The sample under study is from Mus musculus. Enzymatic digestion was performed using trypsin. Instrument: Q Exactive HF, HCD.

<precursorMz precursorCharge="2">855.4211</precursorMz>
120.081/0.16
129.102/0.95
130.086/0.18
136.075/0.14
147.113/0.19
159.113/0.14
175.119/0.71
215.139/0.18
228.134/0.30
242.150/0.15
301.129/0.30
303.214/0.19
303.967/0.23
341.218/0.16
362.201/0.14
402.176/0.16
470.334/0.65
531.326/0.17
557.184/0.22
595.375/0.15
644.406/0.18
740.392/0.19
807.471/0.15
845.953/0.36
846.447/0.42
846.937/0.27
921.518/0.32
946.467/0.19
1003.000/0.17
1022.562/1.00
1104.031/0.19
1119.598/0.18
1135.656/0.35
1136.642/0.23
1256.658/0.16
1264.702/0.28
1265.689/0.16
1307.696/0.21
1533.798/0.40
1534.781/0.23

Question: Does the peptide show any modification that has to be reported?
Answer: No.

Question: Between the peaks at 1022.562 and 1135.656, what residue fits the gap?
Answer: It works out to 113.094, which fits leucine or isoleucine (L/I) (residue mass 113.084).

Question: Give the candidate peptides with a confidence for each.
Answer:
  DDGGTEITNYIVEKR | firm, 99%

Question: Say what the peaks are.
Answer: 175.119 = y(1), 303.214 = y(2), 531.326 = y(4), 644.406 = y(5), 807.471 = y(6), 921.518 = y(7), 1022.562 = y(8), 1135.656 = y(9), 1264.702 = y(10), 740.392 = y(13)^2+, 557.184 = b(6)-H2O, 136.075 = imm(Y)

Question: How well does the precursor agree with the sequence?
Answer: The error is +0.5 ppm, given a calculated m/z of 855.4207.

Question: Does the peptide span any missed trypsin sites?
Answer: Count: 1. Location: after K14.

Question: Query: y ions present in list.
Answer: y1, y2, y4, y5, y6, y7, y8, y9, y10 and y13.

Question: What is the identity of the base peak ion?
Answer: At m/z 1022.562: y(8), corresponding to the last 8 residues (TNYIVEKR), charge 1+.